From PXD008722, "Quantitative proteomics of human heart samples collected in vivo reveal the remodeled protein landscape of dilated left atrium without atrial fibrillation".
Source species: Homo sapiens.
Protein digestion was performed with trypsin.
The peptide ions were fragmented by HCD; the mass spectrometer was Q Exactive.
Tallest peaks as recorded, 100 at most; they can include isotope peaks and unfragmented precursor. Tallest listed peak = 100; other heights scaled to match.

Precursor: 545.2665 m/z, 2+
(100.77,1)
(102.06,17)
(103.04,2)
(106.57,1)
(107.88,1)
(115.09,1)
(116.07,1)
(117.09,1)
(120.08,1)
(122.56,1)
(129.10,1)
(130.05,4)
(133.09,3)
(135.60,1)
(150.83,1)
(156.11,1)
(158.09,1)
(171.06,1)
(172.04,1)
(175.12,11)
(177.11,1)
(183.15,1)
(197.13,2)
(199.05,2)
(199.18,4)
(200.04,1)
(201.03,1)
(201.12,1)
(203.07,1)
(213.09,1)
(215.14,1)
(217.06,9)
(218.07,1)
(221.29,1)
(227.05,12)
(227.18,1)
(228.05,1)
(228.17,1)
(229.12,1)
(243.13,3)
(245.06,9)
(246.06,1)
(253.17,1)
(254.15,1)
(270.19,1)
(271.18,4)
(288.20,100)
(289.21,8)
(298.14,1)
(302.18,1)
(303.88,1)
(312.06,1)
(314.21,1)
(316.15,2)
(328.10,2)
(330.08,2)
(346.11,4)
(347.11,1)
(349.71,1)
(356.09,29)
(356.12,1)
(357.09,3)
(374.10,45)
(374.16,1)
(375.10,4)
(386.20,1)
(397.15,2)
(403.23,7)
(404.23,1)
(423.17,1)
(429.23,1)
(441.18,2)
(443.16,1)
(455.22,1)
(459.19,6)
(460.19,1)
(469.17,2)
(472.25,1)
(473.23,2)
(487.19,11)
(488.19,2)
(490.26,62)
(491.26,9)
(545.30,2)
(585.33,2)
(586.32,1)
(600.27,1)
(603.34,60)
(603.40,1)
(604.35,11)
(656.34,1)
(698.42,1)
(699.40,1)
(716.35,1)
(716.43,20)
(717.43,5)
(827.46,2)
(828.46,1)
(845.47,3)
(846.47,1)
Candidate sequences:
1. C[Pyro-carbamidomethyl]TELISDIR: moderate, 75%
Precursor neutral mass: 1088.518 Da
Peak assignments: 288.20 = y2; 490.26 = y4; 603.34 = y5; 374.10 = b3; 356.09 = b3-H2O; 716.43 = y6; 102.06 = imm. E; 227.05 = b2-H2O; 487.19 = b4; 175.12 = y1; 604.35 = y5 13C; 217.06 = a2; 491.26 = y4 13C; 245.06 = b2; 289.21 = y2 13C; 403.23 = y3; 459.19 = a4; 717.43 = y6 13C; 375.10 = b3 13C; 199.18 = internal LI-CO; 346.11 = a3; 271.18 = y2-NH3; 845.47 = y7; 357.09 = b3-H2O 13C; 243.13 = internal EL; 585.33 = y5-H2O; 827.46 = y7-H2O; 316.15 = internal ISD; 473.23 = y4-NH3; 469.17 = b4-H2O; 488.19 = b4 13C; 158.09 = y1-NH3; 215.14 = internal EL-CO; 586.32 = y5-NH3; 201.12 = internal IS; 227.18 = internal LI; 386.20 = y3-NH3; 472.25 = y4-H2O; 846.47 = y7 13C; 404.23 = y3 13C; 228.05 = b2-H2O 13C; 429.23 = internal LISD; 270.19 = y2-H2O; 460.19 = a4 13C; 302.18 = y5++; 246.06 = b2 13C; 698.42 = y6-H2O; 203.07 = internal SD; 600.27 = b5; 298.14 = internal ISD-H2O; 699.40 = y6-NH3; 347.11 = a3 13C; 828.46 = y7-H2O 13C; 218.07 = a2 13C; 229.12 = internal DI; 314.21 = internal LIS; 349.71 = y6-H2O++